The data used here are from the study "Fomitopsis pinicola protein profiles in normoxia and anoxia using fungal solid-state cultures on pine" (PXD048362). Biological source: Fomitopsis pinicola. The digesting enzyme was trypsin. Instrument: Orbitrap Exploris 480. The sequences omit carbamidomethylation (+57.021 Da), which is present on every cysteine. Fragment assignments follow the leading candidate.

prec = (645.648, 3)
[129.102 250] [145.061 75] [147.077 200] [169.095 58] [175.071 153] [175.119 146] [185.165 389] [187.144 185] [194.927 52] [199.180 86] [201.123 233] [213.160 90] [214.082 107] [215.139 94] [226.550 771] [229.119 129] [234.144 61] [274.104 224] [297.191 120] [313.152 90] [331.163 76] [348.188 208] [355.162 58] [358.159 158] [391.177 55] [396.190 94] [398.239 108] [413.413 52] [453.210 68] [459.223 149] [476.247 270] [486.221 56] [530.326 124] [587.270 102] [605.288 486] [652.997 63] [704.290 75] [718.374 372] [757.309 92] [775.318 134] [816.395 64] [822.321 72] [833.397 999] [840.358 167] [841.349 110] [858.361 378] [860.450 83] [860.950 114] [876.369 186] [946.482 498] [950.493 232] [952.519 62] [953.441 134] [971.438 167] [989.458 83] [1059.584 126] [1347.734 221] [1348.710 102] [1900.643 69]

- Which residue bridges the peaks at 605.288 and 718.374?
  Spacing 113.086 -> leucine or isoleucine (L/I), residue mass 113.084.

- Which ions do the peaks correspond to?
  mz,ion
234.144,y2
348.188,y3
476.247,y4
605.288,y5
718.374,y6
833.397,y7
946.482,y8
1059.584,y9
175.071,b2
704.290,b9
775.318,b10
876.369,b11
989.458,b12
129.102,y1-H2O
331.163,y3-NH3
459.223,y4-NH3
587.270,y5-H2O
214.082,b3-H2O
757.309,b10-H2O
858.361,b11-H2O
971.438,b12-H2O
147.077,a2
145.061,internal SG
187.144,internal TI-CO
201.123,internal ID-CO
215.139,internal TI
229.119,internal ID
313.152,internal PSGA
358.159,internal DIE
486.221,internal DIEQ

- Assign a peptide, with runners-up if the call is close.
  SSGSSGPSGATIIDIEQNSK [very strong]

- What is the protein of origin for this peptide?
  Aspergillopepsin (FOMPIDRAFT_1022551, S8FPQ4, Fomitopsis schrenkii), residues 228 to 247.

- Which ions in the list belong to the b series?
  b2, b9, b10, b11 and b12.

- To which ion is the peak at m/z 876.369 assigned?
  m/z 876.369 represents b11, namely the first 11 residues (SSGSSGPSGAT), charge 1+.

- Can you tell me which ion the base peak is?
  You are looking at y7 at m/z 833.397, which corresponds to the last 7 residues (DIEQNSK), charge 1+.